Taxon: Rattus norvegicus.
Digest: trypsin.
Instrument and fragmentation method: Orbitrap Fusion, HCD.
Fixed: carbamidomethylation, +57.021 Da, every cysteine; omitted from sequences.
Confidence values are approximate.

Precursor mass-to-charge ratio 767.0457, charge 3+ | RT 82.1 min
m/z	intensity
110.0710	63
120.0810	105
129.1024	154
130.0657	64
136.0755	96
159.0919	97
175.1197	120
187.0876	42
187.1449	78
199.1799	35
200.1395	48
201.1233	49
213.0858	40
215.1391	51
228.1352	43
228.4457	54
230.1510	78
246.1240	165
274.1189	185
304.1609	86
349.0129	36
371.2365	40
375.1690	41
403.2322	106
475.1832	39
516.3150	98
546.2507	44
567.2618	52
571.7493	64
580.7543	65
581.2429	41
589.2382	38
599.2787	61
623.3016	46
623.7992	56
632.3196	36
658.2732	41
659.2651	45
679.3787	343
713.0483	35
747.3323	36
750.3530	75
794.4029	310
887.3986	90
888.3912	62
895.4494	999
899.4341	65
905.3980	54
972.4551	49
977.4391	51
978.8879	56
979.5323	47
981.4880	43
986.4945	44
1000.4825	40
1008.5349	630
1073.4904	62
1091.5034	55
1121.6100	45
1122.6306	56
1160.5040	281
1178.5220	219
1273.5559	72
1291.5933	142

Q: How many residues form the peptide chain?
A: It has 20 residues.

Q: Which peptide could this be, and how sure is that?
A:
1. SWTKPDFDGGSIITDYLVER (confidence 99%)

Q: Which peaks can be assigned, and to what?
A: F immonium at 120.0810; Y immonium at 136.0755; W immonium at 159.0919; y1 at 175.1197; internal IT-CO at 187.1449; internal SI at 201.1233; internal PD at 213.0858; internal IT at 215.1391; internal TK at 230.1510; a2 at 246.1240; b2 at 274.1189; y2 at 304.1609; b3 at 375.1690; y3 at 403.2322; internal PDFD at 475.1832; y4 at 516.3150; b10++ at 546.2507; b11-H2O++ at 580.7543; b11-NH3++ at 581.2429; y5 at 679.3787; y6 at 794.4029; y7 at 895.4494; b8 at 977.4391; y8 at 1008.5349; y9 at 1121.6100; b11-H2O at 1160.5040; b11 at 1178.5220; b12 at 1291.5933

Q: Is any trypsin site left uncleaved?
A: Zero.